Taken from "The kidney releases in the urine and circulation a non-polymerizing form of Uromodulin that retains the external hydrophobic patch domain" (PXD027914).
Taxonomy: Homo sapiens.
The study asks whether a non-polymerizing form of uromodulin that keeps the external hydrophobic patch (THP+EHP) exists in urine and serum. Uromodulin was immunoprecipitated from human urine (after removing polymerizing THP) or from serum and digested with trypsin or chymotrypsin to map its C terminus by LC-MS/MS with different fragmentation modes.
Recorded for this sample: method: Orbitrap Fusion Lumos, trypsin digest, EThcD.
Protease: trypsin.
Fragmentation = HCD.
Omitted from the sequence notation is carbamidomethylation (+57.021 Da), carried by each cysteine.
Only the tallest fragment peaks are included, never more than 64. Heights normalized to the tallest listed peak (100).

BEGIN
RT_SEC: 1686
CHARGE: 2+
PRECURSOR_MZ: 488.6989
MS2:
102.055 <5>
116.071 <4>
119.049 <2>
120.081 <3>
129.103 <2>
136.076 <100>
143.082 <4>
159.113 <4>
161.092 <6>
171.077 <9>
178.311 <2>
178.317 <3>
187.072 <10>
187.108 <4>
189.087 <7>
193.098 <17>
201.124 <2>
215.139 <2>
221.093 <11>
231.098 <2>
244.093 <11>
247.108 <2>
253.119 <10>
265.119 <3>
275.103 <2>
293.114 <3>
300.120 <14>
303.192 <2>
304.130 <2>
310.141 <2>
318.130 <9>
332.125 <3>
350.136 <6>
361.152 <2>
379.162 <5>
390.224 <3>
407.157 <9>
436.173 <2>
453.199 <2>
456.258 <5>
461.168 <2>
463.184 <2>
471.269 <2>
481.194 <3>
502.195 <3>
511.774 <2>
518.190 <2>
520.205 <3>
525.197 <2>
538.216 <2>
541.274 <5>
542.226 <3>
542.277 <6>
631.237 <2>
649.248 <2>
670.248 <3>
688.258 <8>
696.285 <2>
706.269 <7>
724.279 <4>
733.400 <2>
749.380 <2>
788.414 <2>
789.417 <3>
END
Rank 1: STEYGEGYA, probability 0.99
Calculated monoisotopic mass: 975.3822 Da | Mass error: +1.1 ppm | Matched intensity: 71% | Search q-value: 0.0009 | Protein match: Uromodulin (UMOD, P07911) | Protein positions: 186-194 | Neutral mass: 975.383 Da | Termini: one end was not made by the enzyme
Fragment assignments: 102.06 -> imm. E, 136.08 -> imm. Y, 161.09 -> a2, 171.08 -> b2-H2O, 187.07 -> int(GE), 189.09 -> b2, 193.10 -> int(YG-CO), 221.09 -> int(YG), 231.10 -> int(TE), 244.09 -> int(GEG), 253.12 -> y2, 265.12 -> int(EY-CO), 275.10 -> int(EY-H2O), 293.11 -> int(EY), 300.12 -> b3-H2O, 310.14 -> y3, 318.13 -> b3, 332.13 -> int(EYG-H2O), 350.14 -> int(EYG), 407.16 -> int(YGEG), 453.20 -> a4, 463.18 -> b4-H2O, 481.19 -> b4, 520.21 -> b5-H2O, 538.22 -> b5, 649.25 -> b6-H2O, 696.29 -> a7, 706.27 -> b7-H2O, 724.28 -> b7